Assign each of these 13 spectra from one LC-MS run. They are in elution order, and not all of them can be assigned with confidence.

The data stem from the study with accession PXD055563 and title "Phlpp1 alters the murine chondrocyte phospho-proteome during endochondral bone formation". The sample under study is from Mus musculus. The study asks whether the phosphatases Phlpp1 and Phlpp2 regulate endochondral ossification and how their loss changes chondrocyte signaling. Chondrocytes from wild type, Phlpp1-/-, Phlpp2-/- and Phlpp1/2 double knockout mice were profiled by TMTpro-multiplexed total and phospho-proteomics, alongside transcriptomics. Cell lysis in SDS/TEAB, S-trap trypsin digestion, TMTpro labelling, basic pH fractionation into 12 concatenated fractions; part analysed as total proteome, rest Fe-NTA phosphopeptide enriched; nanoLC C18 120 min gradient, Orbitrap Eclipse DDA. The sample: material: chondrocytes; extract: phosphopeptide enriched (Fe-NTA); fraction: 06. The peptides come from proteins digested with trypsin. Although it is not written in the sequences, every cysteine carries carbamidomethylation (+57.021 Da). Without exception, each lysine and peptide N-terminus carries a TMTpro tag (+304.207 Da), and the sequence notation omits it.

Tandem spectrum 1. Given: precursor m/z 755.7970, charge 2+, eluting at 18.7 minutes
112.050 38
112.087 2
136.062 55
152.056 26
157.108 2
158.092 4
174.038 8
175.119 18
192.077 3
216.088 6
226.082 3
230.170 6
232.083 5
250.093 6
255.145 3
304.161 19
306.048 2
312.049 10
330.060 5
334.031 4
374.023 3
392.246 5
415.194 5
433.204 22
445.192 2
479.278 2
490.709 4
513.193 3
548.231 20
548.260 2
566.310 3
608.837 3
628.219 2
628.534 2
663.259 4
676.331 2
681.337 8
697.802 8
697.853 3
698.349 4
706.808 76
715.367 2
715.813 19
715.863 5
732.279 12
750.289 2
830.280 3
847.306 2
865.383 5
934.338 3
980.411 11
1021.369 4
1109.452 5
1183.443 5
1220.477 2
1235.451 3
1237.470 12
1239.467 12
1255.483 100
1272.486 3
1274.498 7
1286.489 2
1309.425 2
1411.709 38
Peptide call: SSSDS[Phospho]DDEER
Certainty: very strong
PTMs: phosphorylation on S5
Protein: Pre-mRNA-splicing factor SLU7 (Slu7, Q8BHJ9)
Taxon: Mus musculus
Observed mass: 1509.579 Da
Labelled peaks: 175.119 = y1, 304.161 = y2, 433.204 = y3, 548.231 = y4, 663.259 = y5, 392.246 = b1, 479.278 = b2, 566.310 = b3, 681.337 = b4, 157.108 = y1-H2O, 158.092 = y1-NH3, 415.194 = y3-H2O, 732.279 = y6-H3PO4, 847.306 = y7-H3PO4, 934.338 = y8-H3PO4, 1021.369 = y9-H3PO4, 865.383 = b6-H3PO4, 980.411 = b7-H3PO4, 1109.452 = b8-H3PO4, 706.808 = precursor-H3PO4²⁺, 112.087 = imm. R-NH3

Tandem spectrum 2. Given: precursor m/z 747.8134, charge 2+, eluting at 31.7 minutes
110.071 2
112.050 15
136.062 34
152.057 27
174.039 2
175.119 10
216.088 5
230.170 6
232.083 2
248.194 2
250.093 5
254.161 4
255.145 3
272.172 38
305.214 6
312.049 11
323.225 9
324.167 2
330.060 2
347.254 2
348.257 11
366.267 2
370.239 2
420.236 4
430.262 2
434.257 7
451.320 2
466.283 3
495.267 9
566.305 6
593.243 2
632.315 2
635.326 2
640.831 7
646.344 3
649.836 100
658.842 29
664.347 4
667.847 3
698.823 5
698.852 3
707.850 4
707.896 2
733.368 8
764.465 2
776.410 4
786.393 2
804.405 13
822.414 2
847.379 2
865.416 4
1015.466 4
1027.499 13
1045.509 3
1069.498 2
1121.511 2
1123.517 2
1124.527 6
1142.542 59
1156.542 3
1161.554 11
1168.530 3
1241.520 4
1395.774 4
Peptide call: ETES[Phospho]APGS[Phospho]PR
Certainty: strong
PTMs: phosphorylation on S4 and phosphorylation on S8
Protein: La-related protein 1 (Larp1, Q6ZQ58)
Taxon: Mus musculus
Observed mass: 1493.612 Da
Labelled peaks: 175.119 = y1, 272.172 = y2, 593.243 = y5, 434.257 = b1, 664.347 = b3, 254.161 = y2-H2O, 255.145 = y2-NH3, 495.267 = y5-H3PO4, 566.305 = y6-H3PO4, 733.368 = b4-H3PO4, 804.405 = b5-H3PO4, 698.823 = precursor-H3PO4²⁺, 305.214 = whole tag

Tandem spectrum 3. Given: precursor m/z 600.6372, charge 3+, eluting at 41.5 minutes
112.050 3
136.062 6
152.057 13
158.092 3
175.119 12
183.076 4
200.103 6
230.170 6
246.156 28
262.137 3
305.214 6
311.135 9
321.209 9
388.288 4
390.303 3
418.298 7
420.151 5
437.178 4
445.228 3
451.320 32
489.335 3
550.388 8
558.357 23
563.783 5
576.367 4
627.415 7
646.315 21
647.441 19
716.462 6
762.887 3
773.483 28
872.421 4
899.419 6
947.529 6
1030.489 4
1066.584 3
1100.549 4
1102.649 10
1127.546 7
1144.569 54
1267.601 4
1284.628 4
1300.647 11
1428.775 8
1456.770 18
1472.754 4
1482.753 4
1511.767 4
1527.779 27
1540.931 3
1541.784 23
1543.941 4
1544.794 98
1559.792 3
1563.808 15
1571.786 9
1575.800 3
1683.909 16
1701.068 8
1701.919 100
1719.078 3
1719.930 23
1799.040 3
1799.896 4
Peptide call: LAS[Phospho]PGTSRPSSEAR
Certainty: very strong
PTMs: phosphorylation on S3
Protein: Thioredoxin reductase 3 (Txnrd3, Q99MD6)
Taxon: Mus musculus
Observed mass: 1798.890 Da
Labelled peaks: 175.119 = y1, 246.156 = y2, 646.315 = y6, 445.228 = y8²⁺, 1144.569 = y11, 418.298 = b1, 489.335 = b2, 158.092 = y1-NH3, 872.421 = y8-NH3, 1030.489 = y10-NH3, 1127.546 = y11-NH3, 563.783 = y11-H2O²⁺, 1284.628 = y13-H3PO4, 558.357 = b3-H3PO4, 1456.770 = b12-H3PO4, 390.303 = a1, 1799.896 = precursor, 305.214 = whole tag

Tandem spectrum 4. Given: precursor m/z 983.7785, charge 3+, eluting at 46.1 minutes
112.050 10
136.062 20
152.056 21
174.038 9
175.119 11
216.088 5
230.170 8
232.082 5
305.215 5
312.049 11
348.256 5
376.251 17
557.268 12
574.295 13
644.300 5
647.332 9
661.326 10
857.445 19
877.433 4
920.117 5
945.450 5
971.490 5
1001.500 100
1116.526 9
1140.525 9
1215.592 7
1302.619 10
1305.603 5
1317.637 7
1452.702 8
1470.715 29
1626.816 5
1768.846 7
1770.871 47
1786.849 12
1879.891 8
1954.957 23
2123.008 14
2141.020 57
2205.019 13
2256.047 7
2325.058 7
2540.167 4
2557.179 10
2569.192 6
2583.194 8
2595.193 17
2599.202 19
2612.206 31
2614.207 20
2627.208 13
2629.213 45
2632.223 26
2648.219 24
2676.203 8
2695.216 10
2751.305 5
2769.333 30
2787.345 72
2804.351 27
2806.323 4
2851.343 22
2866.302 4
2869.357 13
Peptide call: ASS[Phospho]DGEGTM[Oxidation]SRPASVDGSPVSPSTNR
Certainty: weak
Next best: AS[Phospho]SDGEGTM[Oxidation]SRPASVDGSPVSPSTNR [very weak]
Protein: Insulin receptor substrate 1 (Irs1, P35569)
Taxon: Mus musculus
Observed mass: 2948.314 Da
Labelled peaks (top candidate): 175.119 = y1, 574.295 = y5, 661.326 = y6, 857.445 = y8, 1001.500 = y10, 1116.526 = y11, 1215.592 = y12, 1302.619 = y13, 1470.715 = y15, 1626.816 = y16, 2205.019 = y22, 376.251 = b1, 557.268 = y5-NH3, 644.300 = y6-NH3, 1452.702 = y15-H2O, 1954.957 = y20-CH4SO, 2141.020 = y22-CH4SO, 2256.047 = y23-CH4SO, 647.332 = b4-H3PO4, 348.256 = a1, 305.215 = whole tag

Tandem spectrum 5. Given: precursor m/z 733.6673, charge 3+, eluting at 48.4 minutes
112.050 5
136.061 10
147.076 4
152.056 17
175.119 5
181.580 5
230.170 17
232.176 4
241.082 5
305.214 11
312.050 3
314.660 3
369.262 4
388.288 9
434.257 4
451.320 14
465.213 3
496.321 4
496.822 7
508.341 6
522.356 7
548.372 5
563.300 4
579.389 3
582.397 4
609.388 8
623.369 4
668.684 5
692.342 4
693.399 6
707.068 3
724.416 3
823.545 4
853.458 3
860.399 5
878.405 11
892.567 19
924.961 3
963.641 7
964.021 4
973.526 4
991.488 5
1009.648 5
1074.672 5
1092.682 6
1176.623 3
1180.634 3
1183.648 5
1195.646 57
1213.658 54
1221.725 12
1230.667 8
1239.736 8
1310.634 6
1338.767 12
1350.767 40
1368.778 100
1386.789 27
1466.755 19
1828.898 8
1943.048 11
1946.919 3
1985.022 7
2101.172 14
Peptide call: RS[Phospho]YSS[Phospho]ATEEDSAK
Certainty: weak
Next best: RS[Phospho]YSSAT[Phospho]EEDSAK [very weak]; RS[Phospho]YS[Phospho]SATEEDSAK [very weak]
Protein: Protein SREK1IP1 (Srek1ip1, Q4V9W2)
Taxon: Mus musculus
Observed mass: 2197.980 Da
Labelled peaks (top candidate): 451.320 = y1, 522.356 = y2, 609.388 = y3, 724.416 = y4, 853.458 = y5, 314.660 = b2²⁺, 878.405 = b4, 1310.634 = y10-H3PO4, 693.399 = b3-H3PO4, 860.399 = b4-H2O, 305.214 = whole tag

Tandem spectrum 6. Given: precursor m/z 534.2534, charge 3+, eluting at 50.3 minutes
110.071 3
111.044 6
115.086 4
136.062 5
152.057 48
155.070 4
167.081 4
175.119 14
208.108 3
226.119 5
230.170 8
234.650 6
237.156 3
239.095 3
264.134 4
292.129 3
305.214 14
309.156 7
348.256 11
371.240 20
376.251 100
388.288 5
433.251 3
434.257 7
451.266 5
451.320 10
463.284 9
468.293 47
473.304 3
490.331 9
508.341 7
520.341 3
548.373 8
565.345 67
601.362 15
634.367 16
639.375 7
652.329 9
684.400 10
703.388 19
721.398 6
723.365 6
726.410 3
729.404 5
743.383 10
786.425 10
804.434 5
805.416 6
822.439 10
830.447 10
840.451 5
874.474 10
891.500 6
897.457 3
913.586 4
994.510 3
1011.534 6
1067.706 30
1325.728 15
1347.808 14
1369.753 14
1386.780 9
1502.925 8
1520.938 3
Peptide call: APQT[Phospho]SS[Phospho]PPPVR
Certainty: strong
Next best: APQTS[Phospho]S[Phospho]PPPVR [very weak]
PTMs: phosphorylation on T4 and phosphorylation on S6
Protein: Serine/arginine repetitive matrix protein 1 (Srrm1, Q52KI8)
Taxon: Mus musculus
Observed mass: 1599.738 Da
Labelled peaks (top candidate): 175.119 = y1, 371.240 = y3, 468.293 = y4, 234.650 = y4²⁺, 565.345 = y5, 376.251 = b1, 473.304 = b2, 601.362 = b3, 451.266 = y4-NH3, 634.367 = y6-H3PO4, 721.398 = y7-H3PO4, 684.400 = b4-H3PO4, 348.256 = a1, 226.119 = PQ internal, 305.214 = whole tag

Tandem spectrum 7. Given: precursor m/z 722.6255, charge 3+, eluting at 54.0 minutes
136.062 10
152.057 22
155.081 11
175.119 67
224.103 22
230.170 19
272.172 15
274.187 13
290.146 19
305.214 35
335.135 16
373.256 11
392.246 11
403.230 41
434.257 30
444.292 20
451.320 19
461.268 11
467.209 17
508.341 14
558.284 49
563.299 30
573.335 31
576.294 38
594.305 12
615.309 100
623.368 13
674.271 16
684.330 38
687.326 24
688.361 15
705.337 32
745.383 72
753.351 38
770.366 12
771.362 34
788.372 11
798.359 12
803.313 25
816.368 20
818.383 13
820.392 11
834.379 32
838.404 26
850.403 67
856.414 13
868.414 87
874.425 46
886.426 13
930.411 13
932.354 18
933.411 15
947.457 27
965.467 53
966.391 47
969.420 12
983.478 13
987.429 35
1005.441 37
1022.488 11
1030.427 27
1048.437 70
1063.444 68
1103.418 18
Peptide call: SS[Phospho]DEENGPPSS[Phospho]PDLDR
Certainty: strong
PTMs: phosphorylation on S2 and phosphorylation on S11
Protein: Proline-rich AKT1 substrate 1 (Akt1s1, Q9D1F4)
Taxon: Mus musculus
Observed mass: 2164.855 Da
Labelled peaks: 175.119 = y1, 290.146 = y2, 403.230 = y3, 615.309 = y5, 966.391 = y8, 1063.444 = y9, 392.246 = b1, 674.271 = b3, 803.313 = b4, 932.354 = b5, 1103.418 = b7, 684.330 = y6-H3PO4, 771.362 = y7-H3PO4, 868.414 = y8-H3PO4, 965.467 = y9-H3PO4, 1022.488 = y10-H3PO4, 461.268 = b2-H3PO4, 576.294 = b3-H3PO4, 705.337 = b4-H3PO4, 834.379 = b5-H3PO4, 1005.441 = b7-H3PO4, 155.081 = GP internal, 305.214 = whole tag

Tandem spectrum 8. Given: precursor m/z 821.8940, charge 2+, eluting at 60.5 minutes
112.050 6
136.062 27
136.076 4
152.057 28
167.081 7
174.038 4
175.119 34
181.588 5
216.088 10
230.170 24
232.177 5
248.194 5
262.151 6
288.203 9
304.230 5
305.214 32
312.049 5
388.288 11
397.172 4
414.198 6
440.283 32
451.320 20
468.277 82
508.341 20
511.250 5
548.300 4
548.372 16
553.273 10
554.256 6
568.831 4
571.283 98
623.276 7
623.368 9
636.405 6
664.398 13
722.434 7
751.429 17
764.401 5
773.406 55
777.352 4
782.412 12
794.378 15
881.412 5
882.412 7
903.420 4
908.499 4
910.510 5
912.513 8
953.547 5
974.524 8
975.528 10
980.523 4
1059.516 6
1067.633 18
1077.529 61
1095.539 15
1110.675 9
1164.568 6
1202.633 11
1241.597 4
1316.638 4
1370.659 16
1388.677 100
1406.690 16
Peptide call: YPVSPGS[Phospho]PPSDR
Certainty: strong
PTMs: phosphorylation on S7
Protein: RIKEN cDNA 2900026A02 gene (2900026A02Rik, A0A1B0GR85)
Taxon: Mus musculus
Observed mass: 1641.773 Da
Labelled peaks: 175.119 = y1, 571.283 = y5, 468.277 = b1, 664.398 = b3, 751.429 = b4, 553.273 = y5-H2O, 554.256 = y5-NH3, 794.378 = y8-H3PO4, 881.412 = y9-H3PO4, 1077.529 = y11-H3PO4, 974.524 = b7-H3PO4, 440.283 = a1, 636.405 = a3, 397.172 = PPSD internal, 136.076 = imm. Y, 305.214 = whole tag

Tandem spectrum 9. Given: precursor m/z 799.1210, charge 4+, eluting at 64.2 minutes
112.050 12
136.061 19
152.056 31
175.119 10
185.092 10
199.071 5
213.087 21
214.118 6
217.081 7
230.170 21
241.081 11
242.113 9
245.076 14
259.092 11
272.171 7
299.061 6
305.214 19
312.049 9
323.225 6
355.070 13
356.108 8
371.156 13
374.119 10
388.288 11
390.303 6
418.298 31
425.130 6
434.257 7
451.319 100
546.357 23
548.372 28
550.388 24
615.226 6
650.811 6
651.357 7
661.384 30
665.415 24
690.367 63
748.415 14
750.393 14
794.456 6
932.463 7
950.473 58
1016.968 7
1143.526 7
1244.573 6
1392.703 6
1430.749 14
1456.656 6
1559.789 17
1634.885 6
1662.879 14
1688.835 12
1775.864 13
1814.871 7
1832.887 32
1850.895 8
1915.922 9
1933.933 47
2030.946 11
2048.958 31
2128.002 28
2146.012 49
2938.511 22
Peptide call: LQDSSDPDTGSEEEVSSRLS[Phospho]PPHSPR
Certainty: moderate
Next best: LQDSSDPDTGSEEEVSS[Phospho]RLSPPHSPR [very weak]; LQDSSDPDTGSEEEVS[Phospho]SRLSPPHSPR [very weak]
Protein: Rho guanine nucleotide exchange factor 2 (Arhgef2, Q60875)
Taxon: Mus musculus
Observed mass: 3192.455 Da
Labelled peaks (top candidate): 175.119 = y1, 272.171 = y2, 690.367 = y6, 650.811 = y11²⁺, 418.298 = b1, 546.357 = b2, 661.384 = b3, 748.415 = b4, 950.473 = b6, 651.357 = y12-H3PO4²⁺, 1430.749 = y13-H3PO4, 1559.789 = y14-H3PO4, 1688.835 = y15-H3PO4, 1775.864 = y16-H3PO4, 1832.887 = y17-H3PO4, 1933.933 = y18-H3PO4, 2048.958 = y19-H3PO4, 2146.012 = y20-H3PO4, 932.463 = b6-H2O, 390.303 = a1, 185.092 = SP internal, 199.071 = DT-H2O internal, 213.087 = DP internal, 217.081 = DT internal, 241.081 = EE-H2O internal, 259.092 = EE internal, 371.156 = PDTG internal, 305.214 = whole tag

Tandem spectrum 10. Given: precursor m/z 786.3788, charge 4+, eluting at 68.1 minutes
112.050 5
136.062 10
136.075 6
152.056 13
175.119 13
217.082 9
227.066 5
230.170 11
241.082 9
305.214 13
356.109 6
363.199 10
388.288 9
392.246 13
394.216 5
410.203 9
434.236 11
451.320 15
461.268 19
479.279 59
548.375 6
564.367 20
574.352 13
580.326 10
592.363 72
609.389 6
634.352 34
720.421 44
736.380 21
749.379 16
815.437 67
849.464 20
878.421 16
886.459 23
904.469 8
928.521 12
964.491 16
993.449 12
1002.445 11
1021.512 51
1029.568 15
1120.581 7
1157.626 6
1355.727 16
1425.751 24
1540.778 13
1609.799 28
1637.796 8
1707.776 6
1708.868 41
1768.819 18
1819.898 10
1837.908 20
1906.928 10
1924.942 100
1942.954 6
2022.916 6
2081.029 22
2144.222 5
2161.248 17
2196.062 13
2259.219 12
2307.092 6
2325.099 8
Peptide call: SSIQEDGVSEVS[Phospho]DKDEDSLASTR
Certainty: very strong
PTMs: phosphorylation on S12
Protein: tRNA methyltransferase 10 homolog C (Trmt10c, Q3UFY8)
Taxon: Mus musculus
Observed mass: 3141.486 Da
Labelled peaks: 175.119 = y1, 363.199 = y3, 434.236 = y4, 634.352 = y6, 749.379 = y7, 878.421 = y8, 993.449 = y9, 1425.751 = y10, 1540.778 = y11, 1707.776 = y12, 2022.916 = y15, 392.246 = b1, 479.279 = b2, 592.363 = b3, 720.421 = b4, 849.464 = b5, 964.491 = b6, 1021.512 = b7, 1120.581 = b8, 1609.799 = y12-H3PO4, 1708.868 = y13-H3PO4, 1837.908 = y14-H3PO4, 1924.942 = y15-H3PO4, 2081.029 = y17-H3PO4, 2196.062 = y18-H3PO4, 2325.099 = y19-H3PO4, 461.268 = b2-H2O, 574.352 = b3-H2O, 564.367 = a3, 217.082 = SE internal, 305.214 = whole tag

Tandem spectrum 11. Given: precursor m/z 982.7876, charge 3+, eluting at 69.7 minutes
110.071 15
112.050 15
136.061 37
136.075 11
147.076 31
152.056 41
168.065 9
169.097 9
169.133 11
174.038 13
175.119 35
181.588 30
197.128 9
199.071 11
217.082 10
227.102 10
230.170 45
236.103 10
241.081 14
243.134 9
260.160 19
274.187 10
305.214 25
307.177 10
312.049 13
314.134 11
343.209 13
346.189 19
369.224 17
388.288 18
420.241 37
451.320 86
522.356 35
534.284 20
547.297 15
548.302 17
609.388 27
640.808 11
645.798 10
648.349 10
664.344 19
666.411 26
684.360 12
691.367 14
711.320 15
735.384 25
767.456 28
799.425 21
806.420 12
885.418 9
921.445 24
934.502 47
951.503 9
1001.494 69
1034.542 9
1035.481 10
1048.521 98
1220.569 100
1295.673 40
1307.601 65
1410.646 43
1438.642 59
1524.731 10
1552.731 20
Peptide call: RDDIEDGDSMISSATS[Phospho]DTGSAK
Certainty: weak
Next best: RDDIEDGDSMIS[Phospho]SATSDTGSAK [very weak]; RDDIEDGDSMISS[Phospho]ATSDTGSAK [very weak]; RDDIEDGDSMISSAT[Phospho]SDTGSAK [very weak]
Protein: Protein polybromo-1 (Pbrm1, Q8BSQ9)
Taxon: Mus musculus
Observed mass: 2945.341 Da
Labelled peaks (top candidate): 451.320 = y1, 522.356 = y2, 609.388 = y3, 666.411 = y4, 767.456 = y5, 691.367 = b3, 346.189 = b3²⁺, 1048.521 = b6, 1220.569 = b8, 1307.601 = b9, 1438.642 = b10, 951.503 = y7-H3PO4, 1410.646 = a10, 305.214 = whole tag

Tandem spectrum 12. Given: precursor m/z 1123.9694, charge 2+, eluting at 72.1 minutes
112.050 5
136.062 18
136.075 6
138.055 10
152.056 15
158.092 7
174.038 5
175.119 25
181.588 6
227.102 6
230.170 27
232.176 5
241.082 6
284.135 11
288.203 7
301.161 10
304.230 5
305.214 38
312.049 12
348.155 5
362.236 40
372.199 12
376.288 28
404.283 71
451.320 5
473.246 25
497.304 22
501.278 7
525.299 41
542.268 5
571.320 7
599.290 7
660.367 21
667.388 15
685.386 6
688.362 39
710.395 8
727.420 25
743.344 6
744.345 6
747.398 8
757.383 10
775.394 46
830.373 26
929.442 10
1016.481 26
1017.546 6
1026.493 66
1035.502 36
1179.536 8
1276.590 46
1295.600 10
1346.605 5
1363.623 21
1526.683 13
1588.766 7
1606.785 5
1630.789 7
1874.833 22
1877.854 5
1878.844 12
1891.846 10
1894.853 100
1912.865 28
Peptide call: GYYSPYSVS[Phospho]GSGSTAGS[Phospho]R
Certainty: very weak
Next best: GYYSPYS[Phospho]VSGSGSTAGS[Phospho]R [very weak]; GYYSPYSVSGS[Phospho]GSTAGS[Phospho]R [very weak]; GYYSPYSVSGSGS[Phospho]TAGS[Phospho]R [very weak]
Protein: Plectin (Plec, Q9QXS1)
Taxon: Mus musculus
Observed mass: 2245.924 Da
Labelled peaks (top candidate): 175.119 = y1, 362.236 = b1, 525.299 = b2, 688.362 = b3, 775.394 = b4, 1035.502 = b6, 158.092 = y1-NH3, 301.161 = y3-H3PO4, 372.199 = y4-H3PO4, 473.246 = y5-H3PO4, 757.383 = b4-H2O, 497.304 = a2, 660.367 = a3, 747.398 = a4, 348.155 = YSP internal, 136.075 = imm. Y, 305.214 = whole tag

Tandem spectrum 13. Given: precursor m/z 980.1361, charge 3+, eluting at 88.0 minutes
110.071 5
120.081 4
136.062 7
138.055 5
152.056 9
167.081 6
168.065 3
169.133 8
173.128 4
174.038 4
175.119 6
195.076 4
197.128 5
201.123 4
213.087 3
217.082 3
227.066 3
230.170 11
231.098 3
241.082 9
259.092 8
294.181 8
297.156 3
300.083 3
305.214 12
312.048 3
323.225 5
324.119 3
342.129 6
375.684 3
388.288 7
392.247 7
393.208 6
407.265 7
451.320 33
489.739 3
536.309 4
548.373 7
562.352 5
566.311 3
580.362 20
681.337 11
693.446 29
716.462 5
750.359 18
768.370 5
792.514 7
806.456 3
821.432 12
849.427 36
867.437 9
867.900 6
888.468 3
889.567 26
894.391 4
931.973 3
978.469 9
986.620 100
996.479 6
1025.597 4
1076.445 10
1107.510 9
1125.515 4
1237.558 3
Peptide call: SSSDSVEEETVDS[Phospho]DTPPVLEK
Certainty: very weak
Next best: SSSDSVEEETVDSDT[Phospho]PPVLEK [very weak]; SSSDSVEEET[Phospho]VDSDTPPVLEK [very weak]
Protein: MKIAA3013 protein (Scaf11, Q6ZPE9)
Taxon: Mus musculus
Observed mass: 2937.386 Da
Labelled peaks (top candidate): 451.320 = y1, 580.362 = y2, 693.446 = y3, 792.514 = y4, 889.567 = y5, 986.620 = y6, 392.247 = b1, 566.311 = b3, 681.337 = b4, 768.370 = b5, 867.437 = b6, 996.479 = b7, 1125.515 = b8, 562.352 = y2-H2O, 750.359 = b5-H2O, 849.427 = b6-H2O, 978.469 = b7-H2O, 1107.510 = b8-H2O, 169.133 = PV-CO internal, 173.128 = TV-CO internal, 197.128 = PV internal, 201.123 = TV internal, 213.087 = ET-H2O internal, 217.082 = DT internal, 231.098 = ET internal, 241.082 = EE-H2O internal, 259.092 = EE internal, 294.181 = PPV internal, 407.265 = PPVL internal, 536.309 = PPVLE internal, 305.214 = whole tag